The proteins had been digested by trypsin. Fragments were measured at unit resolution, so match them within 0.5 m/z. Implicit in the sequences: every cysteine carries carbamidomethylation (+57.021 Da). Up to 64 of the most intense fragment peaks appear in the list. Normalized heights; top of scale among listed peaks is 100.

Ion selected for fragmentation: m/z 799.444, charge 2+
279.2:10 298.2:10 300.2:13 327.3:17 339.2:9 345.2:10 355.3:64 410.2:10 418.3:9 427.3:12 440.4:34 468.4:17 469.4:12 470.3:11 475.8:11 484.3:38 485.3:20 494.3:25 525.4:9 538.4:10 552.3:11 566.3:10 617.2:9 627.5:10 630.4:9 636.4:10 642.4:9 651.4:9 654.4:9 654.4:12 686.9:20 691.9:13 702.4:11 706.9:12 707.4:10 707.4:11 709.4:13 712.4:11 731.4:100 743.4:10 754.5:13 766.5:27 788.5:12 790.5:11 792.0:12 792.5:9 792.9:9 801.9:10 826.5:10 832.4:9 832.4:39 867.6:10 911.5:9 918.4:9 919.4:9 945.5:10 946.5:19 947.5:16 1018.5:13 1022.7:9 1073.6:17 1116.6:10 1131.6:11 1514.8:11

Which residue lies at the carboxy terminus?
Lysine, written K.

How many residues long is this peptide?
A total of 15 residues.

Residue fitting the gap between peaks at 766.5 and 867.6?
Spacing 101.1 -> threonine (T), residue mass 101.0.

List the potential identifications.
LLAGIGQITPETQEK (0.99)

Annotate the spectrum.
731.4 [y6]; 832.4 [y7]; 945.5 [y8]; 1073.6 [y9]; 298.2 [b3]; 355.3 [b4]; 468.4 [b5]; 525.4 [b6]; 766.5 [b8]; 867.6 [b9]; 636.4 [b7-NH3]; 946.5 [b10-H2O]; 327.3 [a4]; 440.4 [a5]; 790.5 [parent-H2O^2+]